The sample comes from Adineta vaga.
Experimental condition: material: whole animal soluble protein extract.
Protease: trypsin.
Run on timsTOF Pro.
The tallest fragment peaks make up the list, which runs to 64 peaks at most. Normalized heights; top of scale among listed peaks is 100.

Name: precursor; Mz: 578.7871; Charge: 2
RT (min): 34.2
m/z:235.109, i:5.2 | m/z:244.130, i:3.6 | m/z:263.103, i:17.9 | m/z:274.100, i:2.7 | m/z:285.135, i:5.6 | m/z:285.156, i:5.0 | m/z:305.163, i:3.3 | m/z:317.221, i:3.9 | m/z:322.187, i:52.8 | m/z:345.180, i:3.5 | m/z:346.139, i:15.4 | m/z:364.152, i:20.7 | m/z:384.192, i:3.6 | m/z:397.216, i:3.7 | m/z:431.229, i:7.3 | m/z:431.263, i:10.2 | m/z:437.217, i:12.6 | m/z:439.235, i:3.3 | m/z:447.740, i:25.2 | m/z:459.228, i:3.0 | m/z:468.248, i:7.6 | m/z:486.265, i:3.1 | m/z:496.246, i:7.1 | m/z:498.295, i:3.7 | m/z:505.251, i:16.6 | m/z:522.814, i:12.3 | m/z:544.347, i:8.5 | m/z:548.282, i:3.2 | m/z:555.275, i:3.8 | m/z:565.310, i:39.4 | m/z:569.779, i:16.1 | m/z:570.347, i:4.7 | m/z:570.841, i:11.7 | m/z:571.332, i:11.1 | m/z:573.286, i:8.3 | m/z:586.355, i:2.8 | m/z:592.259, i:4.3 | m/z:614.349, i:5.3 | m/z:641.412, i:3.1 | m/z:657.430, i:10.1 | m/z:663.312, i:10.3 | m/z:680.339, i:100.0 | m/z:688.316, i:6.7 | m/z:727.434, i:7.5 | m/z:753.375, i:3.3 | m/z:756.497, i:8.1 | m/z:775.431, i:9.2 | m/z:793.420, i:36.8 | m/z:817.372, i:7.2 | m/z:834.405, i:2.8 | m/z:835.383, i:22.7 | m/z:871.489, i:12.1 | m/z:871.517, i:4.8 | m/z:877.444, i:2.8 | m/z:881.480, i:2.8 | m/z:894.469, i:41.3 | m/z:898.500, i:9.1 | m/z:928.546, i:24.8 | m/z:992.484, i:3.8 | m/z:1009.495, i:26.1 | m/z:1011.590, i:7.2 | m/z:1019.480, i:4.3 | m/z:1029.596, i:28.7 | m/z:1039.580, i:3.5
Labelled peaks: y2 +FR = 322.187, y3 +D = 437.217, y4 +K = 565.310, y5 +D = 680.339, y6 +I = 793.420, y6++ = 397.216, y7 +T = 894.469, y7++ = 447.740, y8 +D = 1009.495, y8++ = 505.251, b2 +FD = 263.103, b3 +T = 364.152, b5 +ID = 592.259, b7 +KD = 835.383, y2-NH3 = 305.163, y4-NH3 = 548.282, y5-NH3 = 663.312, y7-NH3 = 877.444, y8-H2O++ = 496.246, b3-H2O = 346.139, b4-H2O = 459.228, b7-H2O = 817.372, a2 = 235.109, prec-H2O++ = 569.779, int. DK = 244.130
Suggested sequence: FDTIDKDFR (very strong)
Monoisotopic mass: 1155.5560 Da
Share of listed intensity explained: 64%
Bonds covered: 7 of 8
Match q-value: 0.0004
Observed mass: 1155.560 Da
Order taken from the database: F8-R9
Looks chimeric with: KTGDVLLNGLK (2+, m/z 579.35): y3 = 317.221, y4 = 431.263, y5 = 544.347, b6 = 614.349, y6 = 657.430, b7 = 727.434, y7 = 756.497, b9 = 898.500, y9 = 928.546, b10 = 1011.590, y10 = 1029.596